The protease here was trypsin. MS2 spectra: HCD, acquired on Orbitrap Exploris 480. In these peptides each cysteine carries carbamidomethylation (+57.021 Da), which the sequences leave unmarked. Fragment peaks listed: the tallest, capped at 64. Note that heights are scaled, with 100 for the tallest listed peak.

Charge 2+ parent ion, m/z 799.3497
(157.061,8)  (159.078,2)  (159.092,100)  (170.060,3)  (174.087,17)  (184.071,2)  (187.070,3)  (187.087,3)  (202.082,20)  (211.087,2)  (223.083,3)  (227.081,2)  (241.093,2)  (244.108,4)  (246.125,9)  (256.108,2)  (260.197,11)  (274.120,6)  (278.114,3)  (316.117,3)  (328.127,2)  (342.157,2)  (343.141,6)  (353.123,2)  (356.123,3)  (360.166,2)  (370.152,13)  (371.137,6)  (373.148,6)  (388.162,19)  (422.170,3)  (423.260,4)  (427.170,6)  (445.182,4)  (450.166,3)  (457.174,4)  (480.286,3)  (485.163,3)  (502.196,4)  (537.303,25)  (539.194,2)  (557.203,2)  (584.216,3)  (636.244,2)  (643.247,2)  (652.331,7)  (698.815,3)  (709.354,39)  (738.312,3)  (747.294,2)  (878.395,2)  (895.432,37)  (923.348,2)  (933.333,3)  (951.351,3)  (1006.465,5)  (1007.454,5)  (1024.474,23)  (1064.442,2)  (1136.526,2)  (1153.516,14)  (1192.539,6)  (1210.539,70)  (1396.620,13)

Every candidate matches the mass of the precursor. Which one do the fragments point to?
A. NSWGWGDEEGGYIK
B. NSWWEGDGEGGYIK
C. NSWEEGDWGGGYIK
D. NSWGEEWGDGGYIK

The answer is D, NSWGEEWGDGGYIK. Matched fragment ions of the b and y series: 11 for A, 11 for B, 10 for C and 15 for D.

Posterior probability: 0.99
Assignments:
imm. W	159.092
y11	1210.539
y7	709.354
y8	895.432
y5	537.303
y9	1024.474
b2	202.082
b3	388.162
a2	174.087
y10	1153.516
b3-H2O	370.152
y12	1396.620
y2	260.197
internal SW-CO	246.125
y6	652.331
internal SW	274.120
b4-H2O	427.170
y11-H2O	1192.539
internal WGE	373.148
b3-NH3	371.137
y9-H2O	1006.465
y9-NH3	1007.454
internal WGEE	502.196
internal WG	244.108
b4	445.182
y3	423.260
internal GGY	278.114
y4	480.286
internal GEE	316.117
y12(2+)	698.815
internal GE	187.070
b2-H2O	184.071
b5-NH3	557.203
internal GE-CO	159.078
internal SW-H2O	256.108
a3	360.166